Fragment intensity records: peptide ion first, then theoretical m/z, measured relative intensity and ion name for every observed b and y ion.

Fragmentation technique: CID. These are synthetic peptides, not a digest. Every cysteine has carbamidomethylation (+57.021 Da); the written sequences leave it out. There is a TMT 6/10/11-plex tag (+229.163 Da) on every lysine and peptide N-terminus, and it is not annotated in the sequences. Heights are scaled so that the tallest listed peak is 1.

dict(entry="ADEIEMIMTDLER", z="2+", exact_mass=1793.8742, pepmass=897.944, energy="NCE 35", data={301.207: (0.09, "b1"), 304.162: (0.06, "y2"), 416.234: (0.79, "b2"), 417.246: (0.67, "y3"), 532.273: (0.09, "y4"), 545.277: (0.48, "b3"), 569.268: (0.03, "y9^2"), 625.810: (0.06, "y10^2"), 633.320: (0.09, "y5"), 658.361: (0.27, "b4"), 764.361: (0.42, "y6"), 787.404: (0.79, "b5"), 877.445: (0.24, "y7"), 918.444: (0.70, "b6"), 1008.485: (0.58, "y8"), 1031.528: (0.67, "b7"), 1137.528: (0.42, "y9"), 1162.569: (0.27, "b8"), 1250.612: (0.45, "y10"), 1263.616: (0.06, "b9"), 1378.643: (0.94, "b10"), 1379.655: (1.00, "y11"), 1491.727: (0.18, "b11"), 1494.682: (0.21, "y12"), 1620.770: (0.27, "b12")})

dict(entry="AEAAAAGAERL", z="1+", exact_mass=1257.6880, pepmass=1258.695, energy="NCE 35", data={430.250: (0.21, "b2"), 488.283: (0.01, "y4"), 501.287: (0.27, "b3"), 545.304: (0.04, "y5"), 572.324: (0.50, "b4"), 616.341: (0.06, "y6"), 643.361: (0.65, "b5"), 687.378: (0.06, "y7"), 714.398: (0.53, "b6"), 758.416: (0.06, "y8"), 771.420: (0.42, "b7"), 829.453: (1.00, "y9"), 842.457: (0.42, "b8"), 958.495: (0.04, "y10"), 971.500: (0.66, "b9"), 1127.601: (0.52, "b10")})

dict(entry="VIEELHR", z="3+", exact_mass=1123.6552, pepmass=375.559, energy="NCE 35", data={156.593: (0.19, "y2^2"), 175.119: (0.41, "y1"), 213.135: (0.55, "y3^2"), 277.656: (0.18, "y4^2"), 312.178: (1.00, "y2"), 329.239: (0.41, "b1"), 342.177: (0.07, "y5^2"), 398.719: (0.02, "y6^2"), 425.262: (0.72, "y3"), 442.323: (0.87, "b2"), 475.779: (0.26, "b6^2"), 554.305: (0.44, "y4"), 571.365: (0.64, "b3"), 683.347: (0.08, "y5"), 700.408: (0.63, "b4"), 796.431: (0.01, "y6"), 813.492: (0.09, "b5")})

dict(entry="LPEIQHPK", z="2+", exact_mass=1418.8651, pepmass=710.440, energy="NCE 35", data={343.254: (0.33, "b1"), 376.276: (0.11, "y1"), 426.269: (0.02, "y5^2"), 440.307: (0.01, "b2"), 473.328: (1.00, "y2"), 474.279: (0.17, "b6^2"), 539.316: (0.36, "y7^2"), 569.350: (0.14, "b3"), 610.387: (0.13, "y3"), 682.434: (0.12, "b4"), 738.446: (0.03, "y4"), 810.492: (0.24, "b5"), 851.530: (0.10, "y5"), 947.551: (0.48, "b6"), 980.573: (0.02, "y6"), 1044.604: (0.01, "b7"), 1077.625: (0.78, "y7")})

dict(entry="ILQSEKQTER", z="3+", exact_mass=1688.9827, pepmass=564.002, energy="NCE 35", data={175.119: (0.12, "y1"), 304.162: (0.02, "y2"), 343.254: (0.13, "b1"), 405.209: (0.04, "y3"), 445.766: (0.29, "y5^2"), 456.338: (0.13, "b2"), 510.288: (0.04, "y6^2"), 533.268: (0.07, "y4"), 553.804: (0.12, "y7^2"), 579.368: (0.14, "b6^2"), 584.397: (0.10, "b3"), 617.833: (0.07, "y8^2"), 643.398: (0.26, "b7^2"), 671.429: (0.08, "b4"), 674.375: (0.41, "y9^2"), 693.922: (0.19, "b8^2"), 758.443: (1.00, "b9^2"), 800.472: (0.11, "b5"), 890.526: (0.02, "y5"), 1106.600: (0.01, "y7")})

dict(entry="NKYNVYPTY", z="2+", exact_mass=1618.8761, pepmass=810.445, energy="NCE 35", data={283.129: (0.03, "y2"), 344.213: (0.01, "b1"), 380.182: (0.17, "y3"), 489.792: (0.28, "b4^2"), 539.326: (0.58, "b5^2"), 543.245: (0.08, "y4"), 620.858: (1.00, "b6^2"), 669.385: (0.08, "b7^2"), 701.471: (0.02, "b2"), 719.908: (0.25, "b8^2"), 864.534: (0.03, "b3"), 978.577: (0.06, "b4"), 1077.646: (0.23, "b5"), 1240.709: (0.57, "b6")})

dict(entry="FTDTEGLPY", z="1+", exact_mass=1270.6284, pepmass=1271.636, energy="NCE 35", data={478.286: (0.01, "b2"), 593.313: (0.17, "b3"), 694.361: (0.04, "b4"), 823.404: (0.15, "b5"), 880.425: (0.45, "b6"), 993.509: (1.00, "b7"), 1090.562: (0.04, "b8")})